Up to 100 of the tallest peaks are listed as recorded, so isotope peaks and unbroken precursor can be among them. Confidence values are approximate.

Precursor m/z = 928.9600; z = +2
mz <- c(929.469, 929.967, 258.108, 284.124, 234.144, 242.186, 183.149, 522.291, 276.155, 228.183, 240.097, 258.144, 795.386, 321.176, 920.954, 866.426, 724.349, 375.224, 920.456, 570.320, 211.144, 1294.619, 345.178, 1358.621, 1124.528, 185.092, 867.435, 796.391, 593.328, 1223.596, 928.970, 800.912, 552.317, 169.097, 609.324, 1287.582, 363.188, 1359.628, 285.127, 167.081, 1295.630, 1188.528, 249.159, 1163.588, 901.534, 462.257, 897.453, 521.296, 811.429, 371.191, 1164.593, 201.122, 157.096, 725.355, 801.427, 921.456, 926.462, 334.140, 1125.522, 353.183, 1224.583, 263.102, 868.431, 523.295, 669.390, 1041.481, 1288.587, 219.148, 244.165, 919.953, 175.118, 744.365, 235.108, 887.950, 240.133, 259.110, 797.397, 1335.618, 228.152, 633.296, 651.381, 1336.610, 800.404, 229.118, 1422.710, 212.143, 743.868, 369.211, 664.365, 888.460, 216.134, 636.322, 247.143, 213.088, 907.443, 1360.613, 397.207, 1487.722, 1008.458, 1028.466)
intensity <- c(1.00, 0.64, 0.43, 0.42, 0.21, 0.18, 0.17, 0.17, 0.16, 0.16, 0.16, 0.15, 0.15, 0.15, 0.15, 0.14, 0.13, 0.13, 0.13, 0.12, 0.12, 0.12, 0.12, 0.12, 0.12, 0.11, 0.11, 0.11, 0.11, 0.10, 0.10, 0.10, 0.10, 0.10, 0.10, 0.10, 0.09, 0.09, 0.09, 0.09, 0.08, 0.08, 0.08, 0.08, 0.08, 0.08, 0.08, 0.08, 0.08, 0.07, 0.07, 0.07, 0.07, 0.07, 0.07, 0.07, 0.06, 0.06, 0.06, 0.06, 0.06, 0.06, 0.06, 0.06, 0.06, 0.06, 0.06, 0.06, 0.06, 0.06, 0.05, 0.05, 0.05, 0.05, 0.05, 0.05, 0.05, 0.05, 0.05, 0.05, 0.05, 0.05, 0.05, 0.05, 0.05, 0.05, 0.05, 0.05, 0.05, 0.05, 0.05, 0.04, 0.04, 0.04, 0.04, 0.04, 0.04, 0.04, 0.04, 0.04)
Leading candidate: EQLKAVM(+15.99)DDFAAFVEK
Estimated probability: 99%
Mods: oxidation on M7
Chemical formula: C83H129N19O27S
Theoretical neutral mass: 1855.9026 Da
Share of listed intensity explained: 34%
Bonds covered: 13 of 15
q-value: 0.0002
Species: Homo sapiens
Residues whose order the peaks leave open: E1-Q2, E15-K16
Annotated peaks: 258.108 is b2+, 522.291 is y4+, 276.155 is y2+, 240.097 is b2-H2O+, 258.144 is y2-H2O+, 920.954 is p-NH3++ isotope, 375.224 is y3+, 920.456 is p-NH3++, 570.320 is b5+, 1358.621 is y12+, 1124.528 is y10-CH4SO+, 593.328 is y5+, 1223.596 is y11-CH4SO+, 552.317 is b5-H2O+, 1287.582 is y11+, 1359.628 is y12+ isotope, 1188.528 is y10+, 811.429 is y7+, 371.191 is b3+, 921.456 is p-NH3++ 2nd isotope, 926.462 is y8+, 334.140 is int. DFA, 1125.522 is y10-CH4SO+ isotope, 353.183 is b3-H2O+, 523.295 is y4+ isotope, 669.390 is b6+, 1041.481 is y9+, 1288.587 is y11+ isotope, 919.953 is p-H2O++, 744.365 is y13++ isotope, 259.110 is b2+ isotope, 1335.618 is b12+, 651.381 is b6-H2O+, 1336.610 is b12+ isotope, 800.404 is y14++, 743.868 is y13++, 664.365 is y6+, 1028.466 is b9-H2O+

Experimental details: This one is from Homo sapiens. Digestion of the proteins employed trypsin. Fragmentation | HCD.